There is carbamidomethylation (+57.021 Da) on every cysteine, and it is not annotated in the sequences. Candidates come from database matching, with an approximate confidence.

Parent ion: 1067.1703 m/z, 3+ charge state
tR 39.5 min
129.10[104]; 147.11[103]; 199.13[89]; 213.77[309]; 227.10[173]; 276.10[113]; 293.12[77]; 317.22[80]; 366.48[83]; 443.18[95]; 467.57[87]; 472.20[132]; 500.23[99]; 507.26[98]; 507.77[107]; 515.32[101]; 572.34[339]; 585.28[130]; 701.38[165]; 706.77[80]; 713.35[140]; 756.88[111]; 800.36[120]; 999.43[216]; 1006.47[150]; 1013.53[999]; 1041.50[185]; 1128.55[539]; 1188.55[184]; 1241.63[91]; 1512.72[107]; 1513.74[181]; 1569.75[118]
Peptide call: PSTGELQSLQM[Oxidation]PESEGPSSLDPSQEGPTGLK, 99%
Modifications: oxidation on M11
Monoisotopic mass: 3198.4874 Da
Share of listed intensity explained: 76%
Backbone bonds with an ion: 15 of 30
Species: Homo sapiens
Cleavage: one end was not made by the enzyme
Stretches of unproven order: P1-E5, S8-Q10, P12-E15, P17-S19, P22-Q24, P27-T28, G29-L30
Ion assignments:
m/z 147.11: y1
m/z 317.22: y3
m/z 515.32: y5
m/z 572.34: y6
m/z 701.38: y7
m/z 1013.53: y10
m/z 507.26: y10^2
m/z 1128.55: y11
m/z 1241.63: y12
m/z 756.88: y15^2
m/z 1569.75: y16
m/z 1006.47: y20^2
m/z 472.20: b5
m/z 585.28: b6
m/z 713.35: b7
m/z 1041.50: b10
m/z 1188.55: b11
m/z 129.10: y1-18
m/z 227.10: internal-PE
m/z 276.10: internal-QM[Oxidation]
m/z 443.18: internal-PESE
m/z 500.23: internal-PSSLD
m/z 507.77: y10^2 13C

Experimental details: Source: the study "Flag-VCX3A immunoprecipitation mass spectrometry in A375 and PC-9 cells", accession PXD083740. The sample was taken from Homo sapiens. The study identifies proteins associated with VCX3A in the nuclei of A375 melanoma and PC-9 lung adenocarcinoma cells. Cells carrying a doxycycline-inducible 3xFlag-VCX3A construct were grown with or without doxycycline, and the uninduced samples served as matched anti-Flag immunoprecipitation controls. Proteins were subjected to digestion with trypsin. Acquisition: HCD on Q Exactive HF.